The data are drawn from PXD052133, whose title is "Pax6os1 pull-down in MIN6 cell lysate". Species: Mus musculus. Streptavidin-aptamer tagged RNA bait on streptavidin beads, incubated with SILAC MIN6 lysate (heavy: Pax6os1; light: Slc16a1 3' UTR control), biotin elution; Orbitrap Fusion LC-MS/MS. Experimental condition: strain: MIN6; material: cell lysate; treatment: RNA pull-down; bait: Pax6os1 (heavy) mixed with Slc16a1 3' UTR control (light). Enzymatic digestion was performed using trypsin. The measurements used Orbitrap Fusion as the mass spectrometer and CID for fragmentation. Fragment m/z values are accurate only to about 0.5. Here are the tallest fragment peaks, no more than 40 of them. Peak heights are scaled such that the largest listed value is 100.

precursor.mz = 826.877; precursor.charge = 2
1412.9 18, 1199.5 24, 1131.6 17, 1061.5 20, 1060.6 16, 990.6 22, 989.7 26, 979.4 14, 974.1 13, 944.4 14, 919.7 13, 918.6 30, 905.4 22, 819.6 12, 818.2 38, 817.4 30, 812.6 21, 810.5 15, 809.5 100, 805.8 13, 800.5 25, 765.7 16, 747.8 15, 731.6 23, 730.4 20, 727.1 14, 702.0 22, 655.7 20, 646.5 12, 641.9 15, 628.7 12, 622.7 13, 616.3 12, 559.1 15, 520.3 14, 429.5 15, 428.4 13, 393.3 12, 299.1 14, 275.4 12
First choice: GTSFEAAATSGGSASSEK(+8) [firm]
Modified residues: a heavy SILAC label on K18
Matched intensity: 28%
Cleavages seen: 8 of 17
Protein: Electron transfer flavoprotein subunit alpha, mitochondrial (Etfa, Q99LC5)
Taxon: Mus musculus
Neutral mass: 1651.739 Da
Order taken from the database: G1-T2, S3-F4, S13-K18
Fragment matches:
393.3: b4
616.3: y6
730.4: y8
747.8: y16^2+
817.4: y9
818.2: precursor-H2O^2+
905.4: b10-H2O
918.6: y10
919.7: y10 13C
1060.6: y12
1131.6: y13